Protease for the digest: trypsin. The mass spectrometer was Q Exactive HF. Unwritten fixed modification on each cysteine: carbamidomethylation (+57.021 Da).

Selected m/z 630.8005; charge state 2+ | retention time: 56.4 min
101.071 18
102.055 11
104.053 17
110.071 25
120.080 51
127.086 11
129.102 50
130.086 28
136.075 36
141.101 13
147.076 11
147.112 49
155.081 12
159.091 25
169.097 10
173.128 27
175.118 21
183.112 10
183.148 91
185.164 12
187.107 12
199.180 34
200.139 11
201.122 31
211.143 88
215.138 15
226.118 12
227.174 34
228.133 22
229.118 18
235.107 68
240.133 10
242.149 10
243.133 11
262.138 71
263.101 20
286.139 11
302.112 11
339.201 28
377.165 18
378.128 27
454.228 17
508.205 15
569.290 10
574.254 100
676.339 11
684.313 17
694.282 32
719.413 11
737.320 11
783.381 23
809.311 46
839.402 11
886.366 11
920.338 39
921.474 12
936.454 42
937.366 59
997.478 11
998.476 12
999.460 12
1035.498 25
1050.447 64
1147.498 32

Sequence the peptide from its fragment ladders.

Precursor at m/z 630.8005 and 2+, hence neutral mass 1259.586 Da.

y series read C-terminus first; origin at water plus a proton (19.018):
y1 147.112: +128.094 = K
y2 262.138: +115.026 = D
y3 377.165: +115.027 = D
y4 508.205: +131.040 = M
y5 694.282: +186.077 = W
y6 809.311: +115.029 = D
y7 937.366: +128.055 = Q
y8 1050.447: +113.081 = L/I
y9 1147.498: +97.051 = P
Mass difference, last y ion to MH+: 113.10 = L/I

b series (read from the N-terminus; start 1.007, a proton):
b2 211.143: +210.136 = a gap consistent with L/I + P
b ion 999.460: +788.317 = an unread stretch
Step from the final b ion to the whole peptide (MH+ - H2O): 243.12 = a gap consistent with D + K, or R + S

LPLQDWMDDK is the matched peptide, and its calculated mass is 1259.586 Da. Telling L from I takes more than these masses.

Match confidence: 99%
Explained peaks: 101.07 (imm(Q)) | 104.05 (imm(M)) | 129.10 (y1-H2O) | 130.09 (y1-NH3) | 147.11 (y1) | 159.09 (imm(W)) | 183.15 (a2) | 211.14 (b2) | 242.15 (LQ internal) | 262.14 (y2) | 302.11 (DW internal) | 339.20 (PLQ internal) | 377.17 (y3) | 454.23 (PLQD internal) | 508.21 (y4) | 574.25 (y9++) | 694.28 (y5) | 809.31 (y6) | 920.34 (y7-NH3) | 937.37 (y7) | 999.46 (b8) | 1050.45 (y8) | 1147.50 (y9)